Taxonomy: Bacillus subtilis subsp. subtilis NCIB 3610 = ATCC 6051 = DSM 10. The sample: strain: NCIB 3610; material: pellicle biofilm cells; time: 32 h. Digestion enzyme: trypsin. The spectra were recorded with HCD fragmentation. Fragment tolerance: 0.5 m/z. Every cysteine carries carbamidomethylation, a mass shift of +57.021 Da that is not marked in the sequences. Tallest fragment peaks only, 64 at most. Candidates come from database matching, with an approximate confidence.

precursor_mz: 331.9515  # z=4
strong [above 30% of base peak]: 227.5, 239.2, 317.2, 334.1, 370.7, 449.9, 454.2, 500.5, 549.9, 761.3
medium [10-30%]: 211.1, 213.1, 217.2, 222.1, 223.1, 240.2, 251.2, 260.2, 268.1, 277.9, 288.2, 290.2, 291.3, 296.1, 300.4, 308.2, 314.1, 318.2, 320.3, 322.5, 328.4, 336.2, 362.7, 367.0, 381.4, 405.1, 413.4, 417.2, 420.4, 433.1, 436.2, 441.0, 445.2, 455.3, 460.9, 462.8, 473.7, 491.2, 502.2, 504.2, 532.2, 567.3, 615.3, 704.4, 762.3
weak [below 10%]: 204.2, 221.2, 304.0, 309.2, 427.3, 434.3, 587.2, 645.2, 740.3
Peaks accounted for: 260.2 = y2+, 317.2 = y3+, 454.2 = y4+, 227.5 = y4++, 567.3 = y5+, 704.4 = y6+, 761.3 = y7+, 381.4 = y7++, 449.9 = y8++, 500.5 = y9++, 334.1 = y9+++, 549.9 = y10++, 308.2 = b3-H2O+, 370.7 = b7-H2O++, 427.3 = b4+ or b8-H2O++, 455.3 = y4+ iso1, 762.3 = y7+ iso1
Proposed peptide: ILVTHGHLHGIK (high)
Monoisotopic mass: 1323.7775 Da
Mass error: -0.5 ppm
Cleavages seen: 9 of 11
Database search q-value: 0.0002
From protein: Probable metallophosphoesterase YsnB (ysnB, P94559)
Protein positions: 74-85
Protein's organism: Bacillus subtilis
Precursor neutral mass: 1323.777 Da
Residues whose order the peaks leave open: I11-K12